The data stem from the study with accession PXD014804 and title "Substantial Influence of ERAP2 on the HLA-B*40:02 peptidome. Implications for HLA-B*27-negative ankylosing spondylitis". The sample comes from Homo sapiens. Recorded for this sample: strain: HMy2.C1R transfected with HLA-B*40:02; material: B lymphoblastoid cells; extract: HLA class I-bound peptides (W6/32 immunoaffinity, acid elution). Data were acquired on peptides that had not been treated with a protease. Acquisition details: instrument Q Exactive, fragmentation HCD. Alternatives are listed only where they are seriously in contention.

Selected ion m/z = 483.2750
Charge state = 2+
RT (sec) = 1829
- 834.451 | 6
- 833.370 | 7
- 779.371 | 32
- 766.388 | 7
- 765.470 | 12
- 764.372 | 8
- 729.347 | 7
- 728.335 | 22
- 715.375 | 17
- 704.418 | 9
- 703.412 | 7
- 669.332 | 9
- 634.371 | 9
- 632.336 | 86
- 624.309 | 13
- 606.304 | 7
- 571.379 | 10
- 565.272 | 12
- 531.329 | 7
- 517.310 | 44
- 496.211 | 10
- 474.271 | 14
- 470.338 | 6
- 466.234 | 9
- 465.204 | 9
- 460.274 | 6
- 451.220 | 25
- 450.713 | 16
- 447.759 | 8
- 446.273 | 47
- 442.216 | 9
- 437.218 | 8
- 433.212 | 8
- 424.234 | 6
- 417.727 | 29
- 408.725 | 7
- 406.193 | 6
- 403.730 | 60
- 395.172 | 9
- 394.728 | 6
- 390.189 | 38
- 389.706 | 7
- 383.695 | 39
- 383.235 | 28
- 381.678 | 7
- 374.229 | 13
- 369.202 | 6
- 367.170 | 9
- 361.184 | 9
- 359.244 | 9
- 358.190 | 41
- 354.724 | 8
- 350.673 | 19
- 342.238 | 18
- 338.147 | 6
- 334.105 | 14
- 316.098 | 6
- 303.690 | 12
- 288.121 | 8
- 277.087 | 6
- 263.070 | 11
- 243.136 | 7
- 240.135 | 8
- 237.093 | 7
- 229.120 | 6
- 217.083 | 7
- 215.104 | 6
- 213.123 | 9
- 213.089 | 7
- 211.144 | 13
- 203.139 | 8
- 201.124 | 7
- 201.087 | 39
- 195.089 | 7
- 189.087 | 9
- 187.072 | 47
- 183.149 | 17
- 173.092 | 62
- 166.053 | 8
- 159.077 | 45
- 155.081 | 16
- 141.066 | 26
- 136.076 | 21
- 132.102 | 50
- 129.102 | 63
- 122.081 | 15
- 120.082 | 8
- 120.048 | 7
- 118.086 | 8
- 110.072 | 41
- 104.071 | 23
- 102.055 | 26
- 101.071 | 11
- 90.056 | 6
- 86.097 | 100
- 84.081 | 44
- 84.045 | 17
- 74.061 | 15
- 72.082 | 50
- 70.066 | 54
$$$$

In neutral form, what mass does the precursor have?
Multiplying (m/z − 1.00728) by 2 gives a neutral mass of 964.535 Da.

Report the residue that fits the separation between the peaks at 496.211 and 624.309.
The spacing comes out at 128.098. That corresponds to lysine (K), residue mass 128.095.

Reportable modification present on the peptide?
Modifications to report: none.

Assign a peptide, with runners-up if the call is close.
AEGHTKPIL (confidence 0.99)

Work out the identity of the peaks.
ion	m/z
P immonium	70.066
T immonium	74.061
E-H2O immonium	84.045
K-NH3 immonium	84.081
L/I immonium	86.097
E immonium	102.055
H immonium	110.072
y1+	132.102
a2+	173.092
b2+	201.087
y3+	342.238
y6++	354.724
b7++	361.184
a4+	367.170
y7-H2O++	374.229
y7++	383.235
b4+	395.172
b8-H2O++	408.725
b8++	417.727
int(GHTK)	424.234
y8++	447.759
y4+	470.338
parent-H2O++	474.271
b5+	496.211
y5+	571.379
b6-H2O+	606.304
b6+	624.309
y7+	765.470
b8+	834.451

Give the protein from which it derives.
Kinesin-like protein KIF21B (KIF21B, O75037), residues 1304 to 1312.

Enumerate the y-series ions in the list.
y1, y3, y4, y5, y6, y7 and y8.